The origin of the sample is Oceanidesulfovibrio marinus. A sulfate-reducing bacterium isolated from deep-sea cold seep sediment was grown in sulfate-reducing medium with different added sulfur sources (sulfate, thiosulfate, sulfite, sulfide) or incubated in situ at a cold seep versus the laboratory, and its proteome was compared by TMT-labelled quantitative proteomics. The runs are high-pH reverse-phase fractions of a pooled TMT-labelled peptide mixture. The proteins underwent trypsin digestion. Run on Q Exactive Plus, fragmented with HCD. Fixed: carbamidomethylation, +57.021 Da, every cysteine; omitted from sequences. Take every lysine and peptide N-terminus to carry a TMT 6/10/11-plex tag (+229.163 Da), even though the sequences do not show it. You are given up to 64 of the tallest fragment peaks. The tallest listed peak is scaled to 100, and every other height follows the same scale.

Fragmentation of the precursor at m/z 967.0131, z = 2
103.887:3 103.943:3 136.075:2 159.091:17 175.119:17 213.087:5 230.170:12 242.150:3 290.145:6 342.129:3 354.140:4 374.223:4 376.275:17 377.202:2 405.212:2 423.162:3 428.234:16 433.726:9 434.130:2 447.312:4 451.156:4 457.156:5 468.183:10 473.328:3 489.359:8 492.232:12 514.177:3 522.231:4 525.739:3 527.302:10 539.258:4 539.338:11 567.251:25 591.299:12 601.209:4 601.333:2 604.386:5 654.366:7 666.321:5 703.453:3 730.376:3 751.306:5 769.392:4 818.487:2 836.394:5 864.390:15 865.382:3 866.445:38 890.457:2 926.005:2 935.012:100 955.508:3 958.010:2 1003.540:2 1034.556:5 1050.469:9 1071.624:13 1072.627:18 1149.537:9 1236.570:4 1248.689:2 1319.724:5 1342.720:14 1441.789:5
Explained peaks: y1 at 175.12 | y2 at 290.15 | y8 at 890.46 | y9 at 1003.54 | y12 at 1342.72 | y13 at 1441.79 | b1 at 377.20 | b2 at 492.23 | b3 at 591.30 | b2-CH4SO at 428.23 | b3-CH4SO at 527.30 | precursor-CH4SO 2+ at 935.01 | precursor-H2O 2+ at 958.01 | intact tag at 230.17
Peptide matches:
1. M[Oxidation]DVPIEISITGIEDR, 90%
Modifications: oxidation on M1 | Elemental formula: C80[13C]4H142N19[15N]O29S | Theoretical neutral mass: 1932.0077 Da | Mass error: +2.0 ppm | Matched intensity: 39% | Bond coverage: 7 of 14 | Protein: HPF/RaiA family ribosome-associated protein (DQK91_18340, A0A6P1ZBH0) | Location: 1-15 | Species: Oceanidesulfovibrio marinus | Precursor neutral mass: 1932.012 Da | Residues the ladder does not order: P4-E6, S8-E13